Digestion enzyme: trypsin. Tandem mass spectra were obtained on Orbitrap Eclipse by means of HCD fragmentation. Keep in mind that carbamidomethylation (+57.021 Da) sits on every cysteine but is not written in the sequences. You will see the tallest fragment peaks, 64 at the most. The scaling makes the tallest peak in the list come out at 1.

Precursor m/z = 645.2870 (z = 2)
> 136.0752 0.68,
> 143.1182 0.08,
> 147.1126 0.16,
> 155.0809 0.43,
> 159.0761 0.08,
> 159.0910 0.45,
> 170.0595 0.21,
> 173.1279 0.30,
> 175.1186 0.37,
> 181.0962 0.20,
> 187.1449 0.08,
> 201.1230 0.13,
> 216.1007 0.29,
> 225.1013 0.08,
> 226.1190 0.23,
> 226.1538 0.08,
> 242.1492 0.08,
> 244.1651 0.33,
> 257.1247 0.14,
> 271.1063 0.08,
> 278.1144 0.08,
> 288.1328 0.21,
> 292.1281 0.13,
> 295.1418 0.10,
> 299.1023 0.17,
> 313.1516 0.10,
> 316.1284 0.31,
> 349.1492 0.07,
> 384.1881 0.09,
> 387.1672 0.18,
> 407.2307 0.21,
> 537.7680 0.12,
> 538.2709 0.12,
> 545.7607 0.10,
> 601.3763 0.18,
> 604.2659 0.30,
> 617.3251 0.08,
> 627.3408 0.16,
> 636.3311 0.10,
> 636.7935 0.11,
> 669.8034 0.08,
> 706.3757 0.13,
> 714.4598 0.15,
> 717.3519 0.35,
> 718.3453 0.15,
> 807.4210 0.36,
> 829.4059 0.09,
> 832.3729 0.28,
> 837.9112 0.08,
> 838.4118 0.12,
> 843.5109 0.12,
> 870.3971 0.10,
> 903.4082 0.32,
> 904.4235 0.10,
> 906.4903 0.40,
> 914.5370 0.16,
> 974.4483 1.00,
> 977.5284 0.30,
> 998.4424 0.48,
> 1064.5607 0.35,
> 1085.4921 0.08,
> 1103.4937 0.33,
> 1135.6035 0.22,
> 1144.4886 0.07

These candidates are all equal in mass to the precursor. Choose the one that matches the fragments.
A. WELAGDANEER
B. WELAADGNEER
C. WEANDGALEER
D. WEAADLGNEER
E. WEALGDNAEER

The answer is D. Matching the b and y ions to the spectrum gives 4 for A, 5 for B, 7 for C, 9 for D and 6 for E.

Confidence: 0.99
Assignments: 175.1186 [y1], 604.2659 [y5], 717.3519 [y6], 832.3729 [y7], 903.4082 [y8], 974.4483 [y9], 1103.4937 [y10], 316.1284 [b2], 387.1672 [b3], 1085.4921 [y10-H2O], 288.1328 [a2], 159.0910 [imm. W]